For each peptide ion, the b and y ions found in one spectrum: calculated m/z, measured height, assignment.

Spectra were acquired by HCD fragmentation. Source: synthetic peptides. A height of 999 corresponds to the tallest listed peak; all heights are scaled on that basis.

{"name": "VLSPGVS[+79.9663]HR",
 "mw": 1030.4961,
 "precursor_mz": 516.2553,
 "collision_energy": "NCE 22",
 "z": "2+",
 "peaks": [[175.119, 20, "y1"], [213.160, 360, "b2"], [300.192, 280, "b3"], [312.178, 30, "y2"], [318.137, 40, "y5++"], [366.663, 729, "y6++"], [410.179, 999, "y7++"], [466.721, 110, "y8++"], [479.176, 30, "y3"], [553.334, 10, "b6"], [635.266, 90, "y5"], [732.319, 450, "y6"], [819.351, 370, "y7"], [932.435, 20, "y8"]]}

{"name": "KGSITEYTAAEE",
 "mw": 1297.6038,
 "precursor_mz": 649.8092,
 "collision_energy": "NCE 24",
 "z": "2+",
 "peaks": [[148.060, 659, "y1"], [277.103, 400, "y2"], [348.140, 200, "y3"], [386.240, 60, "b4"], [419.177, 60, "y4"], [440.724, 40, "b8++"], [476.243, 160, "b9++"], [487.287, 40, "b5"], [511.761, 290, "b10++"], [520.225, 70, "y5"], [576.283, 230, "b11++"], [616.330, 110, "b6"], [683.288, 40, "y6"], [779.393, 140, "b7"], [880.441, 240, "b8"], [951.478, 659, "b9"], [1022.515, 999, "b10"], [1151.558, 420, "b11"]]}

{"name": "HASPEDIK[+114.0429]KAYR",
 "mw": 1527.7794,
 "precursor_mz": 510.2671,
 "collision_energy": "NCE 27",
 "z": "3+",
 "peaks": [[175.119, 190, "y1"], [209.103, 400, "b2"], [269.161, 60, "y4++"], [296.135, 140, "b3"], [338.182, 90, "y2"], [390.230, 230, "y5++"], [409.219, 270, "y3"], [446.772, 509, "y6++"], [522.231, 90, "b5"], [537.314, 410, "y4"], [596.309, 40, "b10++"], [617.333, 519, "y9++"], [637.258, 340, "b6"], [660.849, 999, "y10++"], [696.367, 679, "y11++"], [750.342, 120, "b7"], [779.452, 230, "y5"], [992.480, 60, "b8"], [1007.563, 40, "y7"]]}

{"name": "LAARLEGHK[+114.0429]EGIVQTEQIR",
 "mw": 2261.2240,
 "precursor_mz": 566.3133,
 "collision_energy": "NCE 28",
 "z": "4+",
 "peaks": [[175.119, 90, "y1"], [185.128, 50, "b2"], [288.203, 70, "y2"], [323.680, 50, "y5++"], [387.709, 30, "y6++"], [416.262, 250, "y3"], [424.741, 30, "b8++"], [463.925, 20, "b12+++"], [496.948, 120, "b13+++"], [539.634, 90, "b14+++"], [545.304, 330, "y4"], [545.809, 50, "b9++"], [610.331, 90, "b10++"], [638.841, 170, "b11++"], [646.352, 999, "y5"], [654.393, 70, "b6"], [695.383, 779, "b12++"], [707.886, 30, "y11++"], [717.054, 60, "y18+++"], [744.918, 450, "b13++"], [774.410, 390, "y6"], [776.416, 40, "y12++"], [808.947, 130, "b14++"], [848.474, 60, "b8"], [859.471, 40, "b15++"], [873.479, 50, "y7"]]}

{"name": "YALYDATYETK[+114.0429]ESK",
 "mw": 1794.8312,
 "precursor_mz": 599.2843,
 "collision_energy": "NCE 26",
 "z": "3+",
 "peaks": [[147.113, 80, "y1"], [234.145, 220, "y2"], [235.108, 999, "b2"], [303.166, 60, "y4++"], [348.192, 200, "b3"], [353.690, 80, "y5++"], [363.187, 120, "y3"], [418.211, 40, "y6++"], [499.743, 200, "y7++"], [511.255, 40, "b4"], [550.267, 120, "y8++"], [585.786, 120, "y9++"], [605.325, 230, "y4"], [626.282, 100, "b5"], [643.299, 250, "y10++"], [697.319, 90, "b6"], [706.373, 619, "y5"], [724.831, 629, "y11++"], [781.373, 889, "y12++"], [798.367, 110, "b7"], [816.891, 330, "y13++"], [835.416, 629, "y6"], [961.430, 30, "b8"], [998.479, 509, "y7"], [1090.473, 10, "b9"], [1099.527, 260, "y8"], [1170.564, 150, "y9"], [1285.591, 220, "y10"], [1448.654, 40, "y11"]]}

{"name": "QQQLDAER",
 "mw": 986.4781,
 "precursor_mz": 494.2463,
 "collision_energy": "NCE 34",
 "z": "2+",
 "peaks": [[175.119, 759, "y1"], [257.124, 120, "b2"], [304.162, 80, "y2"], [375.199, 869, "y3"], [490.226, 999, "y4"], [603.310, 699, "y5"], [731.368, 679, "y6"], [859.427, 80, "y7"]]}

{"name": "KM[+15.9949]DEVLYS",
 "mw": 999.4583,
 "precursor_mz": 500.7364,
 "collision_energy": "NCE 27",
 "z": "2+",
 "peaks": [[106.050, 130, "y1"], [269.113, 330, "y2"], [276.138, 10, "b2"], [366.683, 10, "b6++"], [391.165, 10, "b3"], [520.207, 30, "b4"], [619.276, 320, "b5"], [732.360, 999, "b6"], [895.423, 120, "b7"]]}

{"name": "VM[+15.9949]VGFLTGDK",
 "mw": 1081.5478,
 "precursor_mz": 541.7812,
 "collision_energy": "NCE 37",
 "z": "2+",
 "peaks": [[147.113, 220, "y1"], [247.111, 849, "b2"], [262.140, 190, "y2"], [319.161, 509, "y3"], [346.180, 60, "b3"], [403.201, 40, "b4"], [420.209, 989, "y4"], [492.247, 20, "y9++"], [533.293, 400, "y5"], [680.361, 210, "y6"], [737.383, 999, "y7"], [836.451, 949, "y8"], [983.487, 90, "y9"]]}

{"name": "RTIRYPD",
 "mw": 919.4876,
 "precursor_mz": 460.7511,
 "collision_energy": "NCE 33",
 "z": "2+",
 "peaks": [[134.045, 509, "y1"], [231.098, 999, "y2"], [264.174, 320, "b4++"], [345.706, 260, "b5++"], [371.240, 60, "b3"], [394.161, 150, "y3"], [394.232, 160, "b6++"], [663.346, 120, "y5"], [764.394, 380, "y6"]]}